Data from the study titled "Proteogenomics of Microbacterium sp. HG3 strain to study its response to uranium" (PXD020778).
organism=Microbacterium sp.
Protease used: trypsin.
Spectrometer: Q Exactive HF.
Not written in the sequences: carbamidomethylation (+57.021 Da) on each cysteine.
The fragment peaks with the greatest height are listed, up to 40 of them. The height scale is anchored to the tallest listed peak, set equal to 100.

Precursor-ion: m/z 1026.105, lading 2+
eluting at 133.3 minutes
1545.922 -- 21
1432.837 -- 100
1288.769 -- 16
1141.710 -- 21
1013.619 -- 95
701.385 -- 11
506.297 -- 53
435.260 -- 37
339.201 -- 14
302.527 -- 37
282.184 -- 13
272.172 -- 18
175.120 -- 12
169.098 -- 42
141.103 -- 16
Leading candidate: (-17.03)-QLLPALGSFKPTFLLAVPR (prob. 85%)
Mods: cyclisation to pyroglutamate on the N-terminus
Matched intensity: 91%
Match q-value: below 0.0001
Order not fixed by the main ion series: Q1-P4, G7-S8, P11-V17
Fragment annotation:
| m/z | ion |
|---|---|
| 141.103 | int(PA-CO) |
| 169.098 | int(PA) |
| 175.120 | y1 |
| 272.172 | y2 |
| 282.184 | int(LPA) |
| 339.201 | int(PALG) |
| 435.260 | b4 |
| 506.297 | b5 |
| 1013.619 | y9 |
| 1141.710 | y10 |
| 1288.769 | y11 |
| 1432.837 | y13 |
| 1545.922 | y14 |